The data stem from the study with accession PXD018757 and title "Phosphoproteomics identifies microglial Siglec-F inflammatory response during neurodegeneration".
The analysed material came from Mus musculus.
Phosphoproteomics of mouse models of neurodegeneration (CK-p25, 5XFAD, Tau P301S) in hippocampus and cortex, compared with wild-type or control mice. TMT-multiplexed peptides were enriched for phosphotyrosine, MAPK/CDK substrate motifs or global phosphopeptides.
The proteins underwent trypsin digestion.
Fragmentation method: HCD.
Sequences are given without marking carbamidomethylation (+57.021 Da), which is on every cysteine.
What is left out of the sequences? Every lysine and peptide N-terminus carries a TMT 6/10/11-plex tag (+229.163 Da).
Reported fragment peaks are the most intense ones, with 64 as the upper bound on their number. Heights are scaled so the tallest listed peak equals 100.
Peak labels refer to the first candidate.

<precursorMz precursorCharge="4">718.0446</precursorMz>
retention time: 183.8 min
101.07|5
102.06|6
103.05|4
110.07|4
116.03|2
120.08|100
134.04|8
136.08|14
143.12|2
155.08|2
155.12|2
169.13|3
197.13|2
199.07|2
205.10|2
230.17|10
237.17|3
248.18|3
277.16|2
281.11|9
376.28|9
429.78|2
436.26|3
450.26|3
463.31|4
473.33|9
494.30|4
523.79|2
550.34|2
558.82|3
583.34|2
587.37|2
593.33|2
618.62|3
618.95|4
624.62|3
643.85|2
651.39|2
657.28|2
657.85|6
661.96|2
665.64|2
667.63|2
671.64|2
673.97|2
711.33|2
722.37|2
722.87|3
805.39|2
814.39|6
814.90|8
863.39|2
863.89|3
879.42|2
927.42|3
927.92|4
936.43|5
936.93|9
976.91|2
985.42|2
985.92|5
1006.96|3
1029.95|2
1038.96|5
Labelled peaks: y_1 +D 134.04 | y_2 +F 281.11 | b_4 2+ 429.78 | b_5 2+ +E 494.30 | b_6 2+ +E 558.82 | y_1-H2O 116.03 | b_7-H3PO4 2+ 593.33 | b_8-H3PO4 2+ 657.85 | b_9-H3PO4 2+ 722.37 | b_11-H3PO4 2+ 863.39 | b_13-H3PO4 2+ 985.42 | int. GF 205.10 | imm E 102.06 | imm F 120.08 | whole tag 230.17 | b_9-H3PO4 2+ isotope 722.87 | b_11-H3PO4 2+ isotope 863.89 | b_13-H3PO4 2+ isotope 985.92
Call: AEAKEES[+79.9663]EES[+79.9663]DEDM[+15.9949]GFGLFD
Probability: 0.99
Modified residues: phosphorylation on S7, phosphorylation on S10 and oxidation on M14 | Chemical formula: C109[13C]8H177N23[15N]2O52P2S | Calculated mass: 2868.1379 Da | Precursor mass error: +4.0 ppm | Matched intensity: 51% | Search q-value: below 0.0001 | Organism: Mus musculus | Observed mass: 2868.149 Da | Order not fixed by the main ion series: A1-K4, S7-L18